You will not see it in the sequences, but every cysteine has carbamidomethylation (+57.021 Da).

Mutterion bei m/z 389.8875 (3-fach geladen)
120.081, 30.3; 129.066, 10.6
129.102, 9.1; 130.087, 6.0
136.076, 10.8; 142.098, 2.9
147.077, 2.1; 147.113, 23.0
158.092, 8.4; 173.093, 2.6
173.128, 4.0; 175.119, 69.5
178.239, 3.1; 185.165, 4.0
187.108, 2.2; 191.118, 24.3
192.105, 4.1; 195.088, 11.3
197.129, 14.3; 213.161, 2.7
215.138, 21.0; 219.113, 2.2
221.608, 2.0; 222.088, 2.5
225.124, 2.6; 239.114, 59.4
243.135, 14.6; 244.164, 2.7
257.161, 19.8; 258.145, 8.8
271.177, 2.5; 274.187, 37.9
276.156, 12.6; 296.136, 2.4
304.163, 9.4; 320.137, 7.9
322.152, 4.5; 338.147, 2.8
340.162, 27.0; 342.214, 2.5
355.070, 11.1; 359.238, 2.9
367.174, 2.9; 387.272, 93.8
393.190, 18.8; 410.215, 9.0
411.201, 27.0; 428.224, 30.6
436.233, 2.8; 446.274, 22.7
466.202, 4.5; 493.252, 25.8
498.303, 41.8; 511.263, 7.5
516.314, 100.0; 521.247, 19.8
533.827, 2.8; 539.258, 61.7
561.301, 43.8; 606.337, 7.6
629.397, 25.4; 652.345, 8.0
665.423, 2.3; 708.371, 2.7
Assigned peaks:
ion	m/z
y1 +R	175.12
y2 +V	274.19
y3 +I	387.27
y4 +E	516.31
y5 +I	629.40
b2 +TH	239.11
b3 +T	340.16
b4 +A	411.20
b5 +Q	539.26
b6 +I	652.35
y1-NH3	158.09
y2-NH3	257.16
y4-H2O	498.30
b3-H2O	322.15
b4-H2O	393.19
b5-H2O	521.25
a5	511.26
internal-TA	173.09
internal-IV-CO	185.17
internal-IV	213.16
internal-IE-CO	215.14
internal-IE-H2O	225.12
internal-IE	243.14
Plausible peptides:
- THTAQIEIVR (prob. 99%)
Molecular formula: C50H86N16O16; Calculated mass: 1166.6408 Da; Explained intensity: 64%; Backbone bonds with an ion: 8 of 9

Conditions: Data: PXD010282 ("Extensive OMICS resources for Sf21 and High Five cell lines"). Species listed for the study: Spodoptera frugiperda and Trichoplusia ni. Sample conditions: strain: High Five; material: cells; extract: tryptic peptides, high pH reversed-phase prefractionated; method: MaxQuant Andromeda peak list, HCD FTMS. The digest was prepared with trypsin. Fragments with a clear isotope pattern were recalculated as singly charged ions.